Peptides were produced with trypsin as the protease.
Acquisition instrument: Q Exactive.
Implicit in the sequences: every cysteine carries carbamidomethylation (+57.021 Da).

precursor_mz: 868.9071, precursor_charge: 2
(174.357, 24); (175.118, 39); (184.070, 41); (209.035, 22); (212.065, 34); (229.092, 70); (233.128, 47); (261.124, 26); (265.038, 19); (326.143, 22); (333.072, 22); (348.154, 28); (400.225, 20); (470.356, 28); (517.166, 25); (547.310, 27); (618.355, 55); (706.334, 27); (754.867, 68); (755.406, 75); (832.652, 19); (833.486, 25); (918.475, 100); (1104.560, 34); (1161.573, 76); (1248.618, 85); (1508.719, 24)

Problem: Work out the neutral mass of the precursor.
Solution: The calculation (m/z − 1.00728) × 2 returns 1735.800 Da.

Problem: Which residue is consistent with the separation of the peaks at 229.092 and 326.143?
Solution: The gap comes to 97.051. The residue that fits is proline (P), residue mass 97.053.

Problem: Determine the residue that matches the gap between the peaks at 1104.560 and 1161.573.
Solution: Observed 57.013, residue mass 57.021, matched to glycine (G).

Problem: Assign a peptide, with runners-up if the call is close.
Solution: NNPYSGWYHAATTVR - very high

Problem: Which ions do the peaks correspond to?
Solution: 175.118 = y1, 212.065 = b2-NH3, 229.092 = b2, 233.128 = int PY-CO, 261.124 = int PY, 326.143 = b3, 348.154 = int PYS, 547.310 = y5, 618.355 = y6, 706.334 = y12^2+, 754.867 = y13^2+, 755.406 = y7, 918.475 = y8, 1104.560 = y9, 1161.573 = y10, 1248.618 = y11, 1508.719 = y13

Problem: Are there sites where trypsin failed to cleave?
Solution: Missed sites: 0.

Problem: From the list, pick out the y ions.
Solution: y1, y5, y6, y7, y8, y9, y10, y11, y12 and y13.

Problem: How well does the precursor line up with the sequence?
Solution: The m/z calculates to 868.9106, so the error is -4.0 ppm.